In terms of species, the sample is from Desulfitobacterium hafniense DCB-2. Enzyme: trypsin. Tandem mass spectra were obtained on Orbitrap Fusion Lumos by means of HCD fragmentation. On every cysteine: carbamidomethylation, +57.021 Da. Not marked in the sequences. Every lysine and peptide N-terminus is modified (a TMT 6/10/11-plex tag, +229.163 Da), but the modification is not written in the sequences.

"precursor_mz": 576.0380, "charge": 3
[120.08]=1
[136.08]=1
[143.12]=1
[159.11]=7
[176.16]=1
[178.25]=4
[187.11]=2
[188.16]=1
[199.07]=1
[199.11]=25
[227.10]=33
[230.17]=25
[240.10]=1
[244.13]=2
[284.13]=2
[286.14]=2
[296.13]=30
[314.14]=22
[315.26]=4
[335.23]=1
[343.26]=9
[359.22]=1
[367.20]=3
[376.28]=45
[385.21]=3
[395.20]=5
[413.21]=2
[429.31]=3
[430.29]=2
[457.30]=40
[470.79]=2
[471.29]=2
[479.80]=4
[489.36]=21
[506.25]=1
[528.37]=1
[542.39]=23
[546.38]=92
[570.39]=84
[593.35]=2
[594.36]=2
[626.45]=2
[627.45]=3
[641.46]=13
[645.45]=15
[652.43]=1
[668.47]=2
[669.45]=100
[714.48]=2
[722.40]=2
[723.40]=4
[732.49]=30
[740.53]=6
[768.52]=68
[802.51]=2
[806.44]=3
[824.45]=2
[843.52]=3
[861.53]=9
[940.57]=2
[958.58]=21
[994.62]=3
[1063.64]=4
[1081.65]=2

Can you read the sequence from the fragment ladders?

The precursor, m/z 576.0380 with charge state 3+, has neutral mass 1725.092 Da.

For the y series, read from the C-terminus and start from water plus a proton (19.018):
y1 376.28: +357.26 = K(+229.16)
y2 489.36: +113.08 = L/I
y3 546.38: +57.02 = G
y4 645.45: +99.07 = V
y5 732.49: +87.04 = S
y6 861.53: +129.04 = E
y7 958.58: +97.05 = P
End of the y ladder to MH+: 767.52 = a gap of unknown composition

Here is the b series, read from the N-terminus and starting from a proton (1.007):
b1 343.26: +342.25 = L/I with the terminal +229.16
b2 457.30: +114.04 = N
b3 570.39: +113.09 = L/I
b4 669.45: +99.06 = V
b5 768.52: +99.07 = V
b7 994.62: +226.10 = a gap, perhaps E + P
b8 1081.65: +87.03 = S

Calculated mass 1725.081 Da; matched peptide LNLVVPESVGLK. The mass differences alone cannot distinguish L from I.

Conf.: 99%
Peak assignments: 159.11: int(SV-CO) | 187.11: int(SV) | 199.11: int(PE-CO) | 227.10: int(PE) | 230.17: whole tag | 244.13: int(SVG) | 296.13: int(PES-H2O) | 314.14: int(PES) | 315.26: a1 | 343.26: b1 | 376.28: y1 | 413.21: int(VPES) | 429.31: a2 | 457.30: b2 | 470.79: y7-H2O²⁺ | 471.29: y7-H2O²⁺ M+1 | 479.80: y7²⁺ | 489.36: y2 | 528.37: y3-H2O | 542.39: a3 | 546.38: y3 | 570.39: b3 | 641.46: a4 | 645.45: y4 | 652.43: b4-NH3 | 669.45: b4 | 714.48: y5-H2O | 732.49: y5 | 740.53: a5 | 768.52: b5 | 843.52: y6-H2O | 861.53: y6 | 940.57: y7-H2O | 958.58: y7 | 994.62: b7 | 1063.64: b8-H2O | 1081.65: b8